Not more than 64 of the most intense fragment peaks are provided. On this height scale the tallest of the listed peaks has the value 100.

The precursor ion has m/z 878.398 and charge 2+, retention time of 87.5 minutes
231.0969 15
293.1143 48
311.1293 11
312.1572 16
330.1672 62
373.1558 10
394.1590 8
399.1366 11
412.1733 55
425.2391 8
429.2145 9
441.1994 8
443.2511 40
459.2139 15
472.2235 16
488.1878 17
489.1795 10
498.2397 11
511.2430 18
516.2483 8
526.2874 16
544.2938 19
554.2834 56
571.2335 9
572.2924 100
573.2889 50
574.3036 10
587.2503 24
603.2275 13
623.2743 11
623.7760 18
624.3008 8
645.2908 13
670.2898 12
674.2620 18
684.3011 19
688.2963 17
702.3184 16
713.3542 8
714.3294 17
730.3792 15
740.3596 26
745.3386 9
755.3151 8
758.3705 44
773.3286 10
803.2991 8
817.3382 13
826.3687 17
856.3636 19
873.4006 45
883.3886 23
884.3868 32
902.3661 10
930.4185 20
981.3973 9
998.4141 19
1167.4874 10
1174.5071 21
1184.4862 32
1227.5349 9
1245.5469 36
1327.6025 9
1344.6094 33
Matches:
* SIELEWDGPM(ox)AVTEY | leaning, 80%
* SIELEWDGP(ox)MAVTEY | doubtful, 15%
Localization is not certain.
Protein: Tenascin-R (TNR, Q92752)
Marked peaks for the first candidate:
TE internal: 231.0969
y(2)-H2O: 293.1143
y(2): 311.1293
b(3)-H2O: 312.1572
b(3): 330.1672
GPM(ox)A internal: 373.1558
y(3)-H2O: 394.1590
y(3): 412.1733
b(4)-H2O: 425.2391
LEW internal: 429.2145
b(4): 443.2511
y(4): 511.2430
PM(ox)AVT internal: 516.2483
b(5)-H2O: 554.2834
b(5): 572.2924
PM(ox)AVTE internal: 645.2908
a(6): 730.3792
b(6)-H2O: 740.3596
b(6): 758.3705
y(7): 826.3687
b(7): 873.4006
y(8): 883.3886
b(8): 930.4185
y(9): 998.4141
b(10): 1174.5071
y(10): 1184.4862
b(11)-H2O: 1227.5349
b(11): 1245.5469
b(12): 1344.6094

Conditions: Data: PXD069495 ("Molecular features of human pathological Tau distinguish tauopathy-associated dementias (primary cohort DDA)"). This sample is of Homo sapiens origin. Pathological Tau was isolated from post-mortem brains of people with different tauopathies (Alzheimer disease, familial AD, chronic traumatic encephalopathy, corticobasal degeneration, Pick's disease, progressive supranuclear palsy, dementia with Lewy bodies) and healthy controls to map disease-specific post-translational modifications. This subset holds data-dependent acquisition runs of sarkosyl-insoluble Tau fractions from Alzheimer disease and chronic traumatic encephalopathy cases. The digesting enzyme was trypsin. MS/MS acquired on timsTOF Pro.